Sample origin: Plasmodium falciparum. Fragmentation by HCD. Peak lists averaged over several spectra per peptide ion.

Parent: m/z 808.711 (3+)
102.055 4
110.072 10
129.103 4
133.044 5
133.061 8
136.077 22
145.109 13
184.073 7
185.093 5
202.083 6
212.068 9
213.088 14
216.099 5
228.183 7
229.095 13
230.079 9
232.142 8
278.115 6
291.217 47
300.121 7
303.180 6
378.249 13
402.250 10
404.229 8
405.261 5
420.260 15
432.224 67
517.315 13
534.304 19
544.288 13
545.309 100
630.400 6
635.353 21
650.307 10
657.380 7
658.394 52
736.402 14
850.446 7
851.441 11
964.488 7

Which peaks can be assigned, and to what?
291.217 → y1 +K[+144.1021]
420.260 → y2 +E
534.304 → y3 +N
635.353 → y4 +T
736.402 → y5 +T
850.446 → y6 +N
964.488 → y7 +N
232.142 → b1 +[+144.1021]-S
303.180 → b2 +A
432.224 → b3 +E
545.309 → b4 +L
658.394 → b5 +L
402.250 → y2-18
404.229 → a3
517.315 → a4
630.400 → a5
185.093 → int PD-28
202.083 → int ND-28
213.088 → int PD
216.099 → int NT
229.095 → int NN
230.079 → int ND
300.121 → int PDS
102.055 → immonium E
133.044 → immonium C(cam)
145.109 → cleaved tag

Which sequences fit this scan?
[+144.1021]-SAELLPDSC[+57.0215]NNDNNTTNEK[+144.1021]
Match confidence: 99%

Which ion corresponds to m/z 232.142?
m/z 232.142 is b1: the first residue (S), charge 1+.

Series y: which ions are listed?
y1, y2, y3, y4, y5, y6 and y7.

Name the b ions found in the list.
b1, b2, b3, b4 and b5.